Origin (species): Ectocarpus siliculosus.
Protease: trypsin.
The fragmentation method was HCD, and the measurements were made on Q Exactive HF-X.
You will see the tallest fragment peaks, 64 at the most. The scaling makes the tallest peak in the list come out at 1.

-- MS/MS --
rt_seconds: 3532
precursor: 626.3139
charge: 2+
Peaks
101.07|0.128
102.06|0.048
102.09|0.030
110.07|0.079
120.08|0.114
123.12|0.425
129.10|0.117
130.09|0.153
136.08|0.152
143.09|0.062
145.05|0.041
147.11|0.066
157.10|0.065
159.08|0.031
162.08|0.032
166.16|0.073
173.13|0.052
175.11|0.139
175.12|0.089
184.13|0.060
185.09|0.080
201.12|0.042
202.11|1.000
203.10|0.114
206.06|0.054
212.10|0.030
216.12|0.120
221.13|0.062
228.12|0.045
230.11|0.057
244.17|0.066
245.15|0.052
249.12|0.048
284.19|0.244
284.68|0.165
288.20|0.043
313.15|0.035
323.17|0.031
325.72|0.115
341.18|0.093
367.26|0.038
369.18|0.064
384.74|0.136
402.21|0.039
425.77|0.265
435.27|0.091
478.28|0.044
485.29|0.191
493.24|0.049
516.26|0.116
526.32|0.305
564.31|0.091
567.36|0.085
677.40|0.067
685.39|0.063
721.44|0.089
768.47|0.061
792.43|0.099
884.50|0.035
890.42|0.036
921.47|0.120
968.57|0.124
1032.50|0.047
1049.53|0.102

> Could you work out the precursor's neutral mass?
Multiplying (m/z − 1.00728) by 2 gives a neutral mass of 1250.613 Da.

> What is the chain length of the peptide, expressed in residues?
Number of residues: 10.

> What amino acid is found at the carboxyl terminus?
R = arginine.

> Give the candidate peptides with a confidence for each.
TTQEDLEFLR
Certainty: 99%

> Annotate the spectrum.
Q immonium at 101.07; E immonium at 102.06; F immonium at 120.08; a2 at 175.11; y1 at 175.12; b2-H2O at 185.09; b2 at 203.10; y2 at 288.20; b3-H2O at 313.15; y3 at 435.27; y8-H2O^2 at 516.26; y4 at 564.31; y5 at 677.40; y6 at 792.43; y7 at 921.47; y8-NH3 at 1032.50; y8 at 1049.53